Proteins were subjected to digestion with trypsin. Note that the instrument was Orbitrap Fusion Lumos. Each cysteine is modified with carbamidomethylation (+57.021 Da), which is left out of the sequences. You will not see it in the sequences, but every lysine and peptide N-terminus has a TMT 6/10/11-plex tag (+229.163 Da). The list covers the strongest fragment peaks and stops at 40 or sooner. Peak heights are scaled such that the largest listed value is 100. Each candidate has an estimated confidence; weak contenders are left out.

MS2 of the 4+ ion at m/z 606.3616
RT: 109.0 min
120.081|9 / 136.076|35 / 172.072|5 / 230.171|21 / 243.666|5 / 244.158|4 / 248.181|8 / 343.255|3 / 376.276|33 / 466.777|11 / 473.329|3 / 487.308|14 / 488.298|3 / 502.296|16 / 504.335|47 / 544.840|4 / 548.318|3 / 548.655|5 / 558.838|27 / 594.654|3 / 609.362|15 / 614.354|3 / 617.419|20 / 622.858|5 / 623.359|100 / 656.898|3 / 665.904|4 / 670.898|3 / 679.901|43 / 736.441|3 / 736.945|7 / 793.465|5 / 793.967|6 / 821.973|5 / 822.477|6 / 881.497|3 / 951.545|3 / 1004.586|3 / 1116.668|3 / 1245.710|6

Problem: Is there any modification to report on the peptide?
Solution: No reportable modification.

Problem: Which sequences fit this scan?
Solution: SKEEALELINGYIQK - very strong, 99%

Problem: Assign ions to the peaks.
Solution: 376.28 = y1; 504.34 = y2; 617.42 = y3; 951.55 = y6; 466.78 = b4²⁺; 502.30 = b5²⁺; 1116.67 = b6; 558.84 = b6²⁺; 1245.71 = b7; 623.36 = b7²⁺; 679.90 = b8²⁺; 736.44 = b9²⁺; 793.47 = b10²⁺; 821.97 = b11²⁺; 487.31 = y2-NH3; 244.16 = y2-NH3²⁺; 736.95 = y11-H2O²⁺; 614.35 = b7-H2O²⁺; 670.90 = b8-H2O²⁺; 172.07 = int(NG); 136.08 = imm. Y; 230.17 = intact tag; 793.97 = b10²⁺ iso1; 822.48 = b11²⁺ iso1